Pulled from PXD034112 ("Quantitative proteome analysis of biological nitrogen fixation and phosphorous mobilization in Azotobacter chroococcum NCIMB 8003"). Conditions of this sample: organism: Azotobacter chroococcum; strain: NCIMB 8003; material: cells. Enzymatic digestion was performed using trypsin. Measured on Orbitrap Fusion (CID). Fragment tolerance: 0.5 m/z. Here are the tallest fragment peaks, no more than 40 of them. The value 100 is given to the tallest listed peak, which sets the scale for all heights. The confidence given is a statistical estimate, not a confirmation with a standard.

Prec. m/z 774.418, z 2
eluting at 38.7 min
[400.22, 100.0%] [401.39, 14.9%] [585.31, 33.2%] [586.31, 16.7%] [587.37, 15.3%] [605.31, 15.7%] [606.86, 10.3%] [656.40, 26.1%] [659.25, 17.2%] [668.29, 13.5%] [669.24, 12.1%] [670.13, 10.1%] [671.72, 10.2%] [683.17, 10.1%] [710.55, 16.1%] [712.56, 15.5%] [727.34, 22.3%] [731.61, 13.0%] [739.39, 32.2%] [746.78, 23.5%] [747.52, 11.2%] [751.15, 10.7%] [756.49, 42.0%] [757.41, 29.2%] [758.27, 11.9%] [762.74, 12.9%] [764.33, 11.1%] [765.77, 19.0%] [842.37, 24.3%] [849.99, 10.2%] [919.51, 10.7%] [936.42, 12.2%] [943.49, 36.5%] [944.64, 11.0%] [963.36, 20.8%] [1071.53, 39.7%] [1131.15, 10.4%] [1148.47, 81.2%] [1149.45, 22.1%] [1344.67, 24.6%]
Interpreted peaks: 400.22 y4; 585.31 y6 +GQ; 656.40 y7 +A; 727.34 y8 +A; 842.37 y9 +D; 943.49 y10 +T; 1071.53 y11 +Q; 668.29 y13²⁺ +TY; 605.31 b5; 963.36 b9; 1148.47 b11 +GQ; 1344.67 b13 +PV; 401.39 y4 13C; 586.31 y6 13C; 944.64 y10 13C; 1149.45 b11 13C
Peptide matches:
- LVTYQTDAAGQPVGK (99%)
Calculated monoisotopic mass: 1546.7991 Da | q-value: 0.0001